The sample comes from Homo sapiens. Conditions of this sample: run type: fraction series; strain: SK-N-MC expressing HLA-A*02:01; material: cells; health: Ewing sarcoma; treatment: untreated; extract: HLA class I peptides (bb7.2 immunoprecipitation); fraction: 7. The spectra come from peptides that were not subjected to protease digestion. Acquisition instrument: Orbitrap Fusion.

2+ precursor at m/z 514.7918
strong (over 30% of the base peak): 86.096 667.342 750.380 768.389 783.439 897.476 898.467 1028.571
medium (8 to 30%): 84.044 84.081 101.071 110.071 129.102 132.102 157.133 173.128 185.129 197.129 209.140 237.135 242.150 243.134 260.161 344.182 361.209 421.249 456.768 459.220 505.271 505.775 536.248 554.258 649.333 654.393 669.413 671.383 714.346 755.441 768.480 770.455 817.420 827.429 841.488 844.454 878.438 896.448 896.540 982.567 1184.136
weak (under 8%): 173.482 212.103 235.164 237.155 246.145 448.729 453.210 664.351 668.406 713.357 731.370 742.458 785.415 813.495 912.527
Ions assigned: 132.102 [y1], 246.145 [y2], 731.370 [y6], 844.454 [y7], 185.129 [b2], 654.393 [b6], 783.439 [b7], 897.476 [b8], 713.357 [y6-H2O], 714.346 [y6-NH3], 827.429 [y7-NH3], 157.133 [a2], 755.441 [a7], 1028.571 [prec], 84.044 [immonium E-H2O], 86.096 [immonium L/I]
Top hit: AIIREAENI
Reliability: almost certain
Close rivals: nothing close
Mods: none
Chemical formula: C44H77N13O15
Precursor mass error: +2.8 ppm
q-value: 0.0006
Protein: Lysine-specific demethylase 5C (KDM5C, P41229)
Organism: Homo sapiens
Observed mass: 1027.569 Da